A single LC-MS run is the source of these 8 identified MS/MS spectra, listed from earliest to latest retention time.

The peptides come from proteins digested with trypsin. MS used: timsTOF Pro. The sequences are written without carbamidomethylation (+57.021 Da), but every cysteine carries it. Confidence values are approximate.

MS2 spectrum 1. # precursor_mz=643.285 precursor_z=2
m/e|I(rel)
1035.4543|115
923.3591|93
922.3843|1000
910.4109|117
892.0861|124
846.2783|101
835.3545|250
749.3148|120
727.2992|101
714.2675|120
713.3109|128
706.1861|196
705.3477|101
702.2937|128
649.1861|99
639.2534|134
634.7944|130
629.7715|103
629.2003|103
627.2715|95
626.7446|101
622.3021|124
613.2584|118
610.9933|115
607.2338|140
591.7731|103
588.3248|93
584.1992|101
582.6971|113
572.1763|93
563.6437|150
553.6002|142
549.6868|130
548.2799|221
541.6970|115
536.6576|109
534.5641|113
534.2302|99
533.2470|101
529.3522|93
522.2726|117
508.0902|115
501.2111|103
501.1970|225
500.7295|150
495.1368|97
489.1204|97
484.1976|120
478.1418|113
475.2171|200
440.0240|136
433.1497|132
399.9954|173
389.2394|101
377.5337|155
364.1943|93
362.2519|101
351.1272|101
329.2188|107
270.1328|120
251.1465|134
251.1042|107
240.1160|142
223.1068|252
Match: SYISSEENSNR [90%]
Modifications: none
Chemical formula: C51H80N16O23
Calculated monoisotopic mass: 1284.5582 Da
Explained intensity: 19%
Peak identities: 223.11: a2+; 251.10: b2+; 835.35: y7+; 922.38: y8+; 1035.45: y9+

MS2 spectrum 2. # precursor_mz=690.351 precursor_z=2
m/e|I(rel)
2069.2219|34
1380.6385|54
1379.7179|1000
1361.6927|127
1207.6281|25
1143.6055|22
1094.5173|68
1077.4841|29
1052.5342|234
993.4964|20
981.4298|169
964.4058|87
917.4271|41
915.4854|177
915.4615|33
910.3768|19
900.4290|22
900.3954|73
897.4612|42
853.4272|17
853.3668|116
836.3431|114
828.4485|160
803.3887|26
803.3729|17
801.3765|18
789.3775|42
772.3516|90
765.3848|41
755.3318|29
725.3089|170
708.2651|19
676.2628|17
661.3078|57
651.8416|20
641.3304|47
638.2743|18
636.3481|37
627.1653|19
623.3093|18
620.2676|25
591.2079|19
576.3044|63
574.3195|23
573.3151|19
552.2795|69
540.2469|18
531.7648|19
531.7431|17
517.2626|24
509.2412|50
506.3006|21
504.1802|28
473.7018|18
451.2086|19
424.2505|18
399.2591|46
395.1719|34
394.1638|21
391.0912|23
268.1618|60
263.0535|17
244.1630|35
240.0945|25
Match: ATLLQQSESQM(ox)K [90%]
Modifications: oxidation on M11
Chemical formula: C56H98N16O22S
Calculated monoisotopic mass: 1378.6762 Da
Explained intensity: 25%
Peak identities: 268.16: b3-H2O+; 399.26: b4+; 509.24: y4+; 620.27: y5-H2O+; 638.27: y5+; 725.31: y6+; 836.34: y7-NH3+; 853.37: y7+; 853.43: b8-H2O+; 917.43: y8-CH4SO+; 964.41: y8-NH3+; 981.43: y8+; 1077.48: y9-NH3+; 1094.52: y9+

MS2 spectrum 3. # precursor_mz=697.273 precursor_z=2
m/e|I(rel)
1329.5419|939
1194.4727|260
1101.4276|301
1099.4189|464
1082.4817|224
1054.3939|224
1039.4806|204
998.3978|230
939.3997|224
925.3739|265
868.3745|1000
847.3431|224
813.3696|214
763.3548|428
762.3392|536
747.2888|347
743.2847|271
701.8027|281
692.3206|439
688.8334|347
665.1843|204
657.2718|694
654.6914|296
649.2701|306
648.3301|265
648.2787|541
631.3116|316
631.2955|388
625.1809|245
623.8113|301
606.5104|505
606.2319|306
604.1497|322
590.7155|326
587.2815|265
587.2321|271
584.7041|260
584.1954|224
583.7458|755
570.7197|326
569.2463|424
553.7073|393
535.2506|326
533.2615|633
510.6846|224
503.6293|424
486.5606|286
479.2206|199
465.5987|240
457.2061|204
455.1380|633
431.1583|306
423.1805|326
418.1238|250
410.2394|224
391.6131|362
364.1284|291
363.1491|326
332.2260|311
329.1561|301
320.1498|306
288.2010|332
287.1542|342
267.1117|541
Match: M(ox)FCAGYDQEEK [99%]
Modifications: oxidation on M1
Chemical formula: C58H84N14O22S2
Calculated monoisotopic mass: 1392.5326 Da
Explained intensity: 18%
Peak identities: 267.11: a2+; 455.14: b3+; 533.26: y4+; 648.28: y5+; 868.37: y7+; 939.40: y8+; 1099.42: y9+

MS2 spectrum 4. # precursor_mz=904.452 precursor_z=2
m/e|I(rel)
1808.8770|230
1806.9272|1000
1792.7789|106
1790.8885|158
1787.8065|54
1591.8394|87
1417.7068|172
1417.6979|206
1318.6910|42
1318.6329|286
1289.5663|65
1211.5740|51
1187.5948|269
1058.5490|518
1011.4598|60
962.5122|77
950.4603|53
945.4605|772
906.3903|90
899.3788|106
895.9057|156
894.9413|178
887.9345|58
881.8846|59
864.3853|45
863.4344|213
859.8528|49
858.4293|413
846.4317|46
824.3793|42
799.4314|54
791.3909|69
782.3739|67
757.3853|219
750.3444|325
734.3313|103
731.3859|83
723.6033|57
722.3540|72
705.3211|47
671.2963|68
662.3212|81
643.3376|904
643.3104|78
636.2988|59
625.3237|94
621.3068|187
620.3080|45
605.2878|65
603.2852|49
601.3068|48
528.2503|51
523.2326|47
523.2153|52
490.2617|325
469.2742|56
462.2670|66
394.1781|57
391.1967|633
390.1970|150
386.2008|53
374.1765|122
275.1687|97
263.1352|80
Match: NLYVMEISTNPGVDQK [99%]
Modifications: none
Chemical formula: C78H126N20O27S
Calculated monoisotopic mass: 1806.8822 Da
Explained intensity: 60%
Peak identities: 275.17: y2+; 374.18: b3-NH3+; 390.20: y3+; 391.20: b3+; 394.18: internal YVM; 462.27: a4+; 490.26: b4+; 603.29: b5-H2O+; 621.31: b5+; 625.32: y6-H2O+; 643.34: y6+; 722.35: a6+; 750.34: b6+; 757.39: y7+; 782.37: y14-NH3++; 858.43: y8+; 863.43: b7+; 945.46: y9+; 950.46: b8+; 1058.55: y10+; 1187.59: y11+; 1318.63: y12+; 1417.70: y13+

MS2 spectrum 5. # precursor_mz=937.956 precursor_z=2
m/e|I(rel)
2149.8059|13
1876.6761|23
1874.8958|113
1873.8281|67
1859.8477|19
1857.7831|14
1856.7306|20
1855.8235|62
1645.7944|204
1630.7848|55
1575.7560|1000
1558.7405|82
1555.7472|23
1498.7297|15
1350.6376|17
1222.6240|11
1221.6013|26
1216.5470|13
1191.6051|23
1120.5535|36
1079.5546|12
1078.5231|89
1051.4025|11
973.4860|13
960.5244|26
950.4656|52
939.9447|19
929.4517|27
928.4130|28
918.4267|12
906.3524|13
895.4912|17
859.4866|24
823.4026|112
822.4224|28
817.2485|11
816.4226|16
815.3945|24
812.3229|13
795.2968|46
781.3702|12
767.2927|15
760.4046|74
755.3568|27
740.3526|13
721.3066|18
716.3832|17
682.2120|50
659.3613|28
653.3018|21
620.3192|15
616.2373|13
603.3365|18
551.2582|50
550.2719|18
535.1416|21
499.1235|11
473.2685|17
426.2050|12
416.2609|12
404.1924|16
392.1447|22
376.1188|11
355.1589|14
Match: DLAPQETCTVTGWGAIR [99%]
Modifications: only the fixed ones
Chemical formula: C80H127N23O27S
Calculated monoisotopic mass: 1873.8992 Da
Explained intensity: 51%
Peak identities: 355.16: internal PQE; 416.26: y4+; 616.24: internal PQETC; 659.36: y6+; 755.36: b7+; 760.40: y7+; 815.39: y15-NH3++; 960.52: y9+; 1120.55: y10+; 1216.55: b11+; 1221.60: y11+; 1350.64: y12+; 1558.74: y14-NH3+; 1575.76: y14+; 1874.90: precursor+

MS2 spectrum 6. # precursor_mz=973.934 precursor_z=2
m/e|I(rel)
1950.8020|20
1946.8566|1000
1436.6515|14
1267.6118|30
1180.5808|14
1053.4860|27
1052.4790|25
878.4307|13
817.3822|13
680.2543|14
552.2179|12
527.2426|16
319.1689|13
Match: (pyro)-QFYEESKPFTCLDGSR [90%]
Modifications: cyclisation to pyroglutamate on the N-terminus
Chemical formula: C86H123N21O29S
Calculated monoisotopic mass: 1945.8516 Da
Explained intensity: 93%
Peak identities: 319.17: y3+; 680.25: b5+; 1052.48: y9+; 1053.49: y9+ M+1; 1180.58: y10+; 1267.61: y11+; 1946.86: precursor+

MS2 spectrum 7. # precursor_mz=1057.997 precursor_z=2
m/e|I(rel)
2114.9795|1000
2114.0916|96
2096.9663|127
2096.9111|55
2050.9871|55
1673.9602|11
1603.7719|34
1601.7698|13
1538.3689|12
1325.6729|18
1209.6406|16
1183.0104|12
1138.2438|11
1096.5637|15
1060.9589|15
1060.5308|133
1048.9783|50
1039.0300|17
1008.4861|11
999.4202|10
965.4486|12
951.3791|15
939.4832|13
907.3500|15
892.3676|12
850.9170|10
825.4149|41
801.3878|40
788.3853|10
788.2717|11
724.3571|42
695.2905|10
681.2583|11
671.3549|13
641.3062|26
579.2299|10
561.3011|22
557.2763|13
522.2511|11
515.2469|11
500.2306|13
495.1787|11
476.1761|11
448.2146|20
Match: EGTQVEM(ox)DLGTLTYLSEGR [90%]
Modifications: oxidation on M7
Chemical formula: C88H143N23O35S
Calculated monoisotopic mass: 2113.9838 Da
Explained intensity: 58%
Peak identities: 448.21: y4+; 515.25: b5+; 561.30: y5+; 724.36: y6+; 825.41: y7+; 1048.98: precursor-H2O++; 1096.56: y10+; 1209.64: y11+; 2114.98: precursor+

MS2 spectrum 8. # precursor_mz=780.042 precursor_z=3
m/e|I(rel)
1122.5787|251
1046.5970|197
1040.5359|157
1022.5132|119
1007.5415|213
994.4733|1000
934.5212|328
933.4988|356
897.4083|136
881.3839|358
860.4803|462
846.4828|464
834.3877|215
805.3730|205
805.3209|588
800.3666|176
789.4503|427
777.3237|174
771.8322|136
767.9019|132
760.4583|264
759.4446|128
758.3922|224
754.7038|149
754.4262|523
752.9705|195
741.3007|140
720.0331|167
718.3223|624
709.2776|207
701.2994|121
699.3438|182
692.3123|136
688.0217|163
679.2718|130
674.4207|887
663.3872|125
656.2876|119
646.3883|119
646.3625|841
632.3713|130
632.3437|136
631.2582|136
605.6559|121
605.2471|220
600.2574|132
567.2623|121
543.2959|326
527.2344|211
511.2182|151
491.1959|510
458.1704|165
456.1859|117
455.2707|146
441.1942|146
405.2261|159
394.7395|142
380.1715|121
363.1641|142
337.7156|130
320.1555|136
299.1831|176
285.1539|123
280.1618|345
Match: MYYFAEPQSVDFADPAFLVK [90%]
Modifications: none
Chemical formula: C112H156N22O31S
Calculated monoisotopic mass: 2337.1028 Da
Explained intensity: 25%
Peak identities: 337.72: y6++; 458.17: b3+; 511.22: internal YFAE; 605.25: b4+; 674.42: y6+; 758.39: y14-H2O++; 777.32: a6+; 789.45: y7+; 805.32: b6+; 860.48: y8+; 1007.54: y9+; 1022.51: y18++; 1122.58: y10+